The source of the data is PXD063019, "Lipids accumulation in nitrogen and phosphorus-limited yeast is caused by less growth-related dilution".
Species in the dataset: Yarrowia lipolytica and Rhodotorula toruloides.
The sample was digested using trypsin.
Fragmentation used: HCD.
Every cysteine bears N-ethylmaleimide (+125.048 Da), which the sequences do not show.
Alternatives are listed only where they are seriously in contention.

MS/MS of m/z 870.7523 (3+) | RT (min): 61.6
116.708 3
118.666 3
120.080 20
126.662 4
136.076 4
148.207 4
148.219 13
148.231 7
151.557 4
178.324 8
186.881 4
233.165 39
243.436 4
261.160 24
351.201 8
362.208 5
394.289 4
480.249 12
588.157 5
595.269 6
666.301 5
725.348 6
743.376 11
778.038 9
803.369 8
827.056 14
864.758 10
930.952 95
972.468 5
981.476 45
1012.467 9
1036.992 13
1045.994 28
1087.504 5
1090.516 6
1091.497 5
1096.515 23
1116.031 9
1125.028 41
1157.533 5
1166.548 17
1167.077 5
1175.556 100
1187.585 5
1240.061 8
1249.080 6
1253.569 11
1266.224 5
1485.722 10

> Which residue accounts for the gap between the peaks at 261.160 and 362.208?
gap=101.048; residue=threonine (T); residue mass=101.048

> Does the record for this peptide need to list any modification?
No reportable modification.

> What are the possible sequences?
IFTGTETPYDANIIRDHADEFGK (confidence 0.99)

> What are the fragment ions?
351.20 y3; 480.25 y4; 595.27 y5; 666.30 y6; 803.37 y7; 1187.59 y10; 1485.72 y13; 743.38 y13++; 930.95 y16++; 981.48 y17++; 1045.99 y18++; 1096.52 y19++; 1125.03 y20++; 1175.56 y21++; 1249.08 y22++; 261.16 b2; 362.21 b3; 972.47 y17-H2O++; 1036.99 y18-H2O++; 1087.50 y19-H2O++; 1116.03 y20-H2O++; 1166.55 y21-H2O++; 1240.06 y22-H2O++; 233.17 a2; 864.76 precursor-H2O+++; 120.08 imm F; 136.08 imm Y

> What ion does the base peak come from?
At m/z 1175.556: y21++, corresponding to the last 21 residues (TGTETPYDANIIRDHADEFGK), charge 2+.

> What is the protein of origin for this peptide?
50S ribosomal protein l13 (Rt10032_c07g3100, A0A511KFD6, Rhodotorula toruloides), residues 130 to 152; it is shared, with other genes numbering 2.

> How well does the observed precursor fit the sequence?
Calculation gives m/z 870.7539, hence an error of -1.8 ppm.